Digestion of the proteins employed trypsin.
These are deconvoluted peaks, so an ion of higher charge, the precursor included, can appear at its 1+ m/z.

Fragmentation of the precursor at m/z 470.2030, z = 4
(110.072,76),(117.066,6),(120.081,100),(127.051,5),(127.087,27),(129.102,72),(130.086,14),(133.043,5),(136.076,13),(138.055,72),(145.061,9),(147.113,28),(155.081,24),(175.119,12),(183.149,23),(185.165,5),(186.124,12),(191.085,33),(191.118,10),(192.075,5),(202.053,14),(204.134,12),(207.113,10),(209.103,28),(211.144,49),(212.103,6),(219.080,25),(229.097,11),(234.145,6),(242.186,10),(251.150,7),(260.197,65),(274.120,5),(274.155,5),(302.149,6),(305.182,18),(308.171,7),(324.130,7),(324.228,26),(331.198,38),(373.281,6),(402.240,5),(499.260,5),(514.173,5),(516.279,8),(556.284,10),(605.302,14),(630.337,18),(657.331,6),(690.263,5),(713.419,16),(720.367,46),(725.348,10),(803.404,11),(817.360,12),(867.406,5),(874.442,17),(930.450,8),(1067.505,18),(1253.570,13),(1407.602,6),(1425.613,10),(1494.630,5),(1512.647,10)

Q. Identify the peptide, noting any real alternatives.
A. M[Oxidation]AFSGDGEHLC[Carbamidomethyl]TGGHTGK
Posterior probability: 99%
Other candidates: none

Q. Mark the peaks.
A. 120.081 is Imm-F, 110.072 is Imm-H, 129.102 is y1-18, 191.085 is a2, 147.113 is y1, 219.080 is b2, 155.081 is b2-64, 1067.505 is y10, 305.182 is y3, 130.086 is y1-17, 1253.570 is y12, 204.134 is y2, 817.360 is y8, 186.124 is y2-18, 556.284 is y6, 1512.647 is y15, 1425.613 is y14, 930.450 is y9, 324.130 is int GEH, 302.149 is b3-64, 657.331 is y7, 1407.602 is y14-18, 1494.630 is y15-18, 499.260 is y5, 133.043 is Imm-C(cam)